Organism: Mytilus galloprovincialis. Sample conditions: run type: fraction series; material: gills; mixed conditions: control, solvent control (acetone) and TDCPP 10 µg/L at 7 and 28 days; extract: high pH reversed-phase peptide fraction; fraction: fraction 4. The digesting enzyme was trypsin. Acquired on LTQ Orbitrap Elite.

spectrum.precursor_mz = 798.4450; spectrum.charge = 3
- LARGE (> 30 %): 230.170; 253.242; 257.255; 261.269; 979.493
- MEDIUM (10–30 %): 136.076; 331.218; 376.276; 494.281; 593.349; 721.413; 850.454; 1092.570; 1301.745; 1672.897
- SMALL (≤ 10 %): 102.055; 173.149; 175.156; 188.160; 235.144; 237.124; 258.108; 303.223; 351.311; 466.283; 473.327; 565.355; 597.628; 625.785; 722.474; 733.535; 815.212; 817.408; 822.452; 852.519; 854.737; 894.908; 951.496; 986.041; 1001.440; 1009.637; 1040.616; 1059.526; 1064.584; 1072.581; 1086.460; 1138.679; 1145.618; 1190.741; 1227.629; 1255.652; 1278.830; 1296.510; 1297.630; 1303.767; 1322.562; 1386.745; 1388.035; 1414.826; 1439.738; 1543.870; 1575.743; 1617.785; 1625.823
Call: [TMT6plex]-TYVQEEIYEEFK[TMT6plex]K[TMT6plex] - secure
Elemental formula: C103[13C]12H176N19[15N]3O32
Monoisotopic mass: 2392.3135 Da
Mass error: -0.1 ppm
Explained intensity: 45%
Bond coverage: 11 of 12
From protein: Omega-crystallin (MGAL_10B023521, A0A8B6GKQ4)
Peak annotations: y1 +K[TMT6plex] (376.276) | y2 +K[TMT6plex] (733.535) | y4 +EF (1009.637) | y5 +E (1138.679) | y6 +Y (1301.745) | y7 +I (1414.826) | y8 +E (1543.870) | y9 +E (1672.897) | b1 +[TMT6plex]-T (331.218) | b2 +Y (494.281) | b3 +V (593.349) | b4 +Q (721.413) | b5 +E (850.454) | b6 +E (979.493) | b7 +I (1092.570) | b8 +Y (1255.652) | a1 (303.223) | a2 (466.283) | a3 (565.355) | a5 (822.452) | a6 (951.496) | a7 (1064.584) | imm E (102.055) | imm Y (136.076) | cleaved tag (230.170)